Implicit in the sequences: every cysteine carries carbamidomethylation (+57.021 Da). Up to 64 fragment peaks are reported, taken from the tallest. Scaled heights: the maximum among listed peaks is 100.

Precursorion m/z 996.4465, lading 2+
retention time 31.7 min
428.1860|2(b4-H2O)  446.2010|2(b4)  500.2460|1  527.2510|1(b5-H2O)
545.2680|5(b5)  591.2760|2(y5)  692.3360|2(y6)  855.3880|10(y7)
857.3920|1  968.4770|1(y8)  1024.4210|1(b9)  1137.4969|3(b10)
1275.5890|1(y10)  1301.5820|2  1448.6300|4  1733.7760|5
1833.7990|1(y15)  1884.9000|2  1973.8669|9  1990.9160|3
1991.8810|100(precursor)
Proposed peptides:
1) TGTWVGDCFIYTNSTNR (almost certain, 99%)
Modifications: only the fixed ones | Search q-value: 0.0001 | Species: Periconia digitata

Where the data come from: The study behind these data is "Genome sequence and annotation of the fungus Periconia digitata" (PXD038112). The material is from Periconia digitata. Conditions of this sample: strain: Y3 (CNCM I-4278); material: mycelium. The protein sample was treated with trypsin for digestion. Which instrument? timsTOF Pro.